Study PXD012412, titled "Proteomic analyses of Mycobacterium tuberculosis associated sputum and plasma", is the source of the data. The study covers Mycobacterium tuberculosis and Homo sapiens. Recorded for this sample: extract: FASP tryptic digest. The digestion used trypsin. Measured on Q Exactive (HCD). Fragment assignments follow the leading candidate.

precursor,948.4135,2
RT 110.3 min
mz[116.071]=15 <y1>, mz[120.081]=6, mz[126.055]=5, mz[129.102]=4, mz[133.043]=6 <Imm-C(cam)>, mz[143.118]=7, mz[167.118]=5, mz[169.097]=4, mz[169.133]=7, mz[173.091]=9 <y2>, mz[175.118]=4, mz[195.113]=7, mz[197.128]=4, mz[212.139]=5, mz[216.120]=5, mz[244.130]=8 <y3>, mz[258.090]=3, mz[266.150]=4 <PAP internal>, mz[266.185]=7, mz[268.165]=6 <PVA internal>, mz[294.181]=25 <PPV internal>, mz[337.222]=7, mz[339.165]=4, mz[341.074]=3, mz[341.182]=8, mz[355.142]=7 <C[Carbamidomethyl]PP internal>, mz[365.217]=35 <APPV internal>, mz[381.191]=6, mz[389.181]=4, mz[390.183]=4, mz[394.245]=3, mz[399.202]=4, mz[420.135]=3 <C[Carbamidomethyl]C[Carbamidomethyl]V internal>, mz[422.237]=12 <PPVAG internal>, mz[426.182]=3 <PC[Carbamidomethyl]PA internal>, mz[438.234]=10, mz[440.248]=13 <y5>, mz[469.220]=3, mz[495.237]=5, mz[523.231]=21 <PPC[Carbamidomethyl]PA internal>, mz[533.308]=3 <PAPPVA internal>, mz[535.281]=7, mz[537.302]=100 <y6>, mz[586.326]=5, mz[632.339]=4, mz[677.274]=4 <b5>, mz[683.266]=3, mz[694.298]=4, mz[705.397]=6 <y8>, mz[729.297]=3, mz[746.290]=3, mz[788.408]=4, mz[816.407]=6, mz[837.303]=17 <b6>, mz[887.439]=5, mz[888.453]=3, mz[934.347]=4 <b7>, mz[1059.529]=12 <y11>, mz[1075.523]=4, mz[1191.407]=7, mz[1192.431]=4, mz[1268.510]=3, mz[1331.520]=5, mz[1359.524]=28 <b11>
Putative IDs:
1. KC[Carbamidomethyl]C[Carbamidomethyl]VEC[Carbamidomethyl]PPC[Carbamidomethyl]PAPPVAGP | very strong
Modified residues: carbamidomethylation on C2, carbamidomethylation on C3, carbamidomethylation on C6 and carbamidomethylation on C9
Calculated monoisotopic mass: 1894.8198 Da
Share of listed intensity explained: 63%
Backbone bonds with an ion: 9 of 16
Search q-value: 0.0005
Species: Homo sapiens
Order not shown by the fragments: K1-E5, P8-C9, P10-A11, P13-V14